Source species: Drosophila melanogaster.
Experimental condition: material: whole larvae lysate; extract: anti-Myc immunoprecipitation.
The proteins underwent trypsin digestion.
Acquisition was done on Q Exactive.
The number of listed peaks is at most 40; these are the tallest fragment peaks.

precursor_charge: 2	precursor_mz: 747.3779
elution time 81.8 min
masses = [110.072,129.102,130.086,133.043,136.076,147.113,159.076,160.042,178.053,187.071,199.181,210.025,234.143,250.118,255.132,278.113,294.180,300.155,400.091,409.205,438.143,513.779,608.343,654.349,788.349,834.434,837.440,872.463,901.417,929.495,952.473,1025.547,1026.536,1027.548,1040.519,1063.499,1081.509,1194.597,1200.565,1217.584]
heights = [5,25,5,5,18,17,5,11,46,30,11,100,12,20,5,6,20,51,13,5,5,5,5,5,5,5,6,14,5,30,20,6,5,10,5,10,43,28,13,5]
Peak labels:
m/z 147.113: y(1)+
m/z 294.180: y(2)+
m/z 409.205: y(3)+
m/z 608.343: y(5)+
m/z 837.440: y(7)+
m/z 952.473: y(8)+
m/z 1081.509: y(9)+
m/z 1194.597: y(10)+
m/z 654.349: y(11)++
m/z 187.071: b(2)+
m/z 300.155: b(3)+
m/z 1200.565: b(11)+
m/z 129.102: y(1)-H2O+
m/z 130.086: y(1)-NH3+
m/z 1063.499: y(9)-H2O+
m/z 159.076: a(2)+
ID: DALIEDQTAKDFK (high, 99%)
Formula: C65H104N16O24
Intensity explained: 45%
Cleavages seen: 9 of 12
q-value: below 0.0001
Protein's organism: Drosophila melanogaster
Observed mass: 1492.741 Da